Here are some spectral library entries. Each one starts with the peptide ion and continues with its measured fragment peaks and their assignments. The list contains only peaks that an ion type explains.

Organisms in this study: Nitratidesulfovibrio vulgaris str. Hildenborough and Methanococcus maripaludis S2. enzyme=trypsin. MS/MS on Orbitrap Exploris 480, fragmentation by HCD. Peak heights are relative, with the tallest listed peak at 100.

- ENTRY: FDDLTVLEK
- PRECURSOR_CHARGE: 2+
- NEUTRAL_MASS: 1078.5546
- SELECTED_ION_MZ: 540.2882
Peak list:
120.0812, 100.0 imm. F
129.1027, 18.3 y1-H2O+
130.0872, 2.8 y1-NH3+
147.1134, 7.0 y1+
201.1241, 4.2 int TV
235.1088, 22.2 a2+
258.1462, 4.2 y2-H2O+
263.1036, 15.4 b2+
276.1565, 7.7 y2+
330.1673, 3.5 int DLT
378.1313, 18.2 b3+
389.2415, 16.9 y3+
429.2377, 3.7 int DLTV
488.3108, 8.7 y4+
589.3583, 21.9 y5+
702.4432, 11.9 y6+
817.4708, 36.2 y7+
914.4908, 3.1 y8-H2O+
932.4982, 33.8 y8+
Estimated confidence: 99%

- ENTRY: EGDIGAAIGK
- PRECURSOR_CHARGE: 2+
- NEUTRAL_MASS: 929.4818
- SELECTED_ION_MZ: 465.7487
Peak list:
102.0550, 6.1 a1+
129.0662, 1.0 int GA
129.1024, 5.8 y1-H2O+
147.1131, 5.1 y1+
159.0775, 1.5 a2+
169.0610, 7.4 b2-H2O+
171.1137, 1.1 int IG
186.1241, 3.9 y2-H2O+
187.0719, 2.0 b2+
200.1034, 7.8 int GAA
204.1347, 33.1 y2+
284.0882, 16.0 b3-H2O+
302.0991, 9.4 b3+
313.1886, 5.9 int IGAA
315.2038, 2.3 y7++
317.2189, 14.7 y3+
388.2566, 14.5 y4+
397.1731, 3.6 b4-H2O+
454.1939, 15.9 b5-H2O+
459.2924, 13.0 y5+
516.3149, 100.0 y6+
525.2312, 9.7 b6-H2O+
596.2716, 3.2 b7-H2O+
629.3991, 11.7 y7+
744.4250, 6.6 y8+
801.4451, 6.4 y9+
Estimated confidence: 99%

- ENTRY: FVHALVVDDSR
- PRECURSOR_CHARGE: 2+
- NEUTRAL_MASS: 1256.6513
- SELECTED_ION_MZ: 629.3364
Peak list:
110.0717, 51.3 imm. H
120.0812, 18.9 imm. F
175.1196, 9.1 y1+
181.1093, 7.2 int HA-CO
209.1042, 28.7 int HA
219.1500, 17.5 a2+
237.1366, 4.9 int VH
247.1465, 2.6 b2+
262.1522, 65.4 y2+
308.1710, 2.9 int VHA
322.1891, 7.0 int HAL
366.1936, 10.5 b3-H2O+
377.1797, 15.2 y3+
384.2046, 54.0 b3+
421.2588, 7.1 int VHAL
427.2463, 5.1 a4+
455.2420, 25.9 b4+
492.2057, 6.9 y4+
497.2640, 6.4 y9-H2O++
506.2665, 91.9 y9++
540.3356, 3.6 a5+
555.8016, 9.1 y10++
568.3273, 14.5 b5+
591.2755, 27.1 y5+
667.3954, 9.5 b6+
690.3446, 43.8 y6+
766.4645, 2.4 b7+
803.4290, 81.5 y7+
874.4667, 100.0 y8+
996.5175, 5.5 b9+
1011.5270, 27.7 y9+
Estimated confidence: 99%

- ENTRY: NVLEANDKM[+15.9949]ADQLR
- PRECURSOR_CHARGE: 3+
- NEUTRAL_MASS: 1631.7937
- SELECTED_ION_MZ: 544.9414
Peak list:
102.0553, 14.5 imm. E
175.1198, 19.5 y1+
186.1244, 100.0 a2+
214.1193, 27.6 b2+
416.2619, 16.2 y3+
531.2876, 10.3 y4+
553.7690, 11.2 y9++
589.2886, 32.1 y10++
602.3311, 17.4 y5+
621.8123, 15.1 y11-CH4SO++
644.7978, 12.6 y11-H2O++
653.8089, 25.7 y11++
678.3539, 39.8 y12-CH4SO++
685.3643, 15.4 y6-CH4SO+
710.3517, 65.2 y12++
877.4556, 9.6 y7+
Estimated confidence: 99%

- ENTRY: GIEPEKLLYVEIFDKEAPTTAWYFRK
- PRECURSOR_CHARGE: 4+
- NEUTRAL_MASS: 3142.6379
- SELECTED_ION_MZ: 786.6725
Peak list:
102.0554, 8.0 imm. E
120.0812, 17.2 imm. F
129.1028, 24.2 y1-H2O+
136.0761, 23.6 imm. Y
143.1184, 28.2 a2+
159.0923, 13.2 imm. W
171.1133, 16.7 b2+
300.1570, 6.2 b3+
342.2037, 44.5 int VEI
376.1896, 7.2 int IFD
400.2169, 7.7 y5++
450.2832, 10.0 y3+
489.2750, 7.8 int VEIF
585.3063, 8.4 y9++
613.3494, 22.0 y4+
744.4354, 6.0 int PEKLLY
749.3990, 6.3 y12++
799.4305, 21.4 y5+
870.4669, 12.5 y6+
873.4679, 6.4 y21+++
936.9898, 7.6 y15++
948.8384, 8.9 y23+++
953.5040, 100.0 y7-H2O+
971.5078, 7.0 y7+
988.0208, 10.0 b17++
992.5078, 6.4 y16-H2O++
1001.5156, 12.9 y16++
1043.5824, 10.0 b9+
1169.6141, 12.5 y9+
Estimated confidence: 99%